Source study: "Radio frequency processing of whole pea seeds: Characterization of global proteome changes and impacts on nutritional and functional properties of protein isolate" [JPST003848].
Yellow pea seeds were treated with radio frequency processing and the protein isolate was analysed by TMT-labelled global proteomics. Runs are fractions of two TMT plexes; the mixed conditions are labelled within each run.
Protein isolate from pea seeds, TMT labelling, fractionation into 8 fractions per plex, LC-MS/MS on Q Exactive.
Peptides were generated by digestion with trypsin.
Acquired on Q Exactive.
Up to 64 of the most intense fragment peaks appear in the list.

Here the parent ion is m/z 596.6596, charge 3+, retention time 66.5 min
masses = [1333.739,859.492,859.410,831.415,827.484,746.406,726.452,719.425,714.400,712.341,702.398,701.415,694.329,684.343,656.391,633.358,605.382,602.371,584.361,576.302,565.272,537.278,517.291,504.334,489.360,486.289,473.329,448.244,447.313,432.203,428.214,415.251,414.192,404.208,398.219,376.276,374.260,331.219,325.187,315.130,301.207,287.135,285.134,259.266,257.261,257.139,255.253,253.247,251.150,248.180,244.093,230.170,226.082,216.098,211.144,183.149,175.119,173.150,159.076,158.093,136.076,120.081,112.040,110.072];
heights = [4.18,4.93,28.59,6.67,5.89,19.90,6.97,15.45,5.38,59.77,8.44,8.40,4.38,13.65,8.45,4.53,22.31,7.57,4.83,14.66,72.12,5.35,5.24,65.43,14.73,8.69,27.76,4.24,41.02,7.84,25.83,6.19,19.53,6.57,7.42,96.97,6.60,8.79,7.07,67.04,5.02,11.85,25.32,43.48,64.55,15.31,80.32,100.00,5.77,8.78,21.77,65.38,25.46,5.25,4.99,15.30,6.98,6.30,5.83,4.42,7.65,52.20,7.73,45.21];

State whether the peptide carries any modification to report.
Yes, report acetylation on the N-terminus and a TMT 6/10/11-plex tag on K14.

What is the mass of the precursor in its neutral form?
1786.957 Da, which is the difference m/z − 1.00728 multiplied by 3.

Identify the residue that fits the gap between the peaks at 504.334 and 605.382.
Delta = 101.048; match: threonine (T) (residue mass 101.048).

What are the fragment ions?
110.072: imm. H, 120.081: imm. F, 159.076: internal TG, 183.149: internal PL-CO, 211.144: internal PL, 216.098: a(2), 226.082: b(2)-H2O, 230.170: cleaved tag, 244.093: b(2), 251.150: internal IH, 257.139: internal HF-CO, 285.134: internal HF, 287.135: a(3), 315.130: b(3), 325.187: internal PLN, 376.276: y(1), 398.219: internal IHF, 428.214: b(4), 432.203: internal HFF, 447.313: y(2), 504.334: y(3), 537.278: a(5), 565.272: b(5), 605.382: y(4), 684.343: a(6), 694.329: b(6)-H2O, 701.415: y(5)-H2O, 702.398: y(5)-NH3, 712.341: b(6), 719.425: y(5), 831.415: a(7), 859.410: b(7)

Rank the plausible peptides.
[Acetyl]-SNAIHFFPLNTGAK[TMT6plex] (prob. 99%)